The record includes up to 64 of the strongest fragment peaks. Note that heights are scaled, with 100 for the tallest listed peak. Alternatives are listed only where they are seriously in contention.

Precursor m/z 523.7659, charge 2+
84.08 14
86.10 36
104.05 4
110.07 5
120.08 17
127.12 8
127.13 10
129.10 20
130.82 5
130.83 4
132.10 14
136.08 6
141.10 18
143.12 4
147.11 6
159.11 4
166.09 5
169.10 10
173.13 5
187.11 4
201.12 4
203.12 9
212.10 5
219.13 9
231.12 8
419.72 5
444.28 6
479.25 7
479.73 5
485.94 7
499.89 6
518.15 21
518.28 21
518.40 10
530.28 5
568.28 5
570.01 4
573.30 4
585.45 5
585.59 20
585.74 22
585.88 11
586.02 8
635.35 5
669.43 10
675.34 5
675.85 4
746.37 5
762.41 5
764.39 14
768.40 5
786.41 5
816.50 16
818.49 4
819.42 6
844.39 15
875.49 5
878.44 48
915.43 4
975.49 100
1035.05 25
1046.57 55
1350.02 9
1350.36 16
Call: APNERPYSL (confident)
PTMs: none | Calculated mass: 1045.5193 Da | Share of listed intensity explained: 37% | Cleavages seen: 7 of 8 | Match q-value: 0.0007 | Observed mass: 1045.517 Da | Order not shown by the fragments: P6-Y7
Assignments:
y8	975.49
y7	878.44
L/I immonium	86.10
a2	141.10
y6	764.39
y1	132.10
b2	169.10
y2	219.13
y4	479.25
Y immonium	136.08
y8-NH3^2+	479.73
b5	568.28
y5	635.35
b8	915.43
y2-H2O	201.12

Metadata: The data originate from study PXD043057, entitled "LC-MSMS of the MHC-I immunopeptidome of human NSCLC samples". Species sampled: Homo sapiens. Conditions of this sample: material: lung tumor tissue; clinical group: non-small cell lung carcinoma; extract: MHC class I immunoprecipitation (W6/32), eluted peptides. Enzyme: none (no digestion step). Mass spectrometer: orbitrap.